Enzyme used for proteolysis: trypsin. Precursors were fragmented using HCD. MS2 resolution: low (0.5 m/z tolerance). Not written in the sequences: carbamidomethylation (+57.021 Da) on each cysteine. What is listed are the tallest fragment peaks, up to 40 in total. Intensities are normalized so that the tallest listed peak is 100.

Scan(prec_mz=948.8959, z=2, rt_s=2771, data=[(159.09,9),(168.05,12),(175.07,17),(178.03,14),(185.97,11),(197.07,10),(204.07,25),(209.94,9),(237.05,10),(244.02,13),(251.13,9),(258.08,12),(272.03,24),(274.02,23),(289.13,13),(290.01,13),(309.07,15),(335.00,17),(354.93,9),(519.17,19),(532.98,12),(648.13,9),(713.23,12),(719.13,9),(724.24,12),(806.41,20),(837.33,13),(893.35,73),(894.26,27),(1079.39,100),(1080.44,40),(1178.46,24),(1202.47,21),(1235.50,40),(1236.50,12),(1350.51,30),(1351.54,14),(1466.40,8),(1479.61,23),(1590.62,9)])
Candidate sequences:
- ECQEDGVWSGTEAICR, 0.99
Mods: only the fixed ones
Precursor mass error: -0.3 ppm
Matched intensity: 67%
Bond coverage: 12 of 15
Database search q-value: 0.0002
Labelled peaks: 159.09 -> imm(W), 175.07 -> y1, 272.03 -> b2-H2O, 290.01 -> b2, 335.00 -> y2, 519.17 -> y4, 648.13 -> y5, 719.13 -> b6, 806.41 -> y7, 893.35 -> y8, 894.26 -> y8 iso1, 1079.39 -> y9, 1080.44 -> y9 iso1, 1178.46 -> y10, 1235.50 -> y11, 1236.50 -> y11 iso1, 1350.51 -> y12, 1351.54 -> y12 iso1, 1479.61 -> y13, 1590.62 -> y14-NH3